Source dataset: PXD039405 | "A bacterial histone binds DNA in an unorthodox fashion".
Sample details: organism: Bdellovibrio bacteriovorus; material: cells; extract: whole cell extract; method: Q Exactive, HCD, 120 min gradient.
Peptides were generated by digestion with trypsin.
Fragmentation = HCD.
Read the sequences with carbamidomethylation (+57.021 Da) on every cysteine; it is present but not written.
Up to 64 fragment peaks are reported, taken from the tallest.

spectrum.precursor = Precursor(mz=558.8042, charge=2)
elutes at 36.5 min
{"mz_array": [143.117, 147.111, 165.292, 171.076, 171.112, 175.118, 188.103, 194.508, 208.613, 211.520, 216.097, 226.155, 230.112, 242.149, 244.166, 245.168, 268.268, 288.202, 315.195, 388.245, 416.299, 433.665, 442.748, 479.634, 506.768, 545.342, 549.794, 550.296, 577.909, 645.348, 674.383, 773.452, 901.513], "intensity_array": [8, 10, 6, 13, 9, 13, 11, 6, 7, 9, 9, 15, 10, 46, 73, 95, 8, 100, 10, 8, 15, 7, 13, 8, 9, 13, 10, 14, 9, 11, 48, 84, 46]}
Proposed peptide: NTQVEEIRK
ID confidence: 99%
Chemical formula: C46H81N15O17
Bond coverage: 6 of 8
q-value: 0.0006
Source protein: Uncharacterized protein (B9G79_08195, A0A1Z3N7V8)
Location: 48-56
Protein's organism: Bdellovibrio bacteriovorus
Residues the ladder does not order: N1-T2, I7-R8
Marked peaks: 147.11 is y_1 +K; 416.30 is y_3 +IR; 545.34 is y_4 +E; 674.38 is y_5 +E; 773.45 is y_6 +V; 901.51 is y_7 +Q; 216.10 is b_2 +NT; 442.75 is y_7-NH3++; 188.10 is a_2; 549.79 is parent-H2O++; 550.30 is parent-NH3++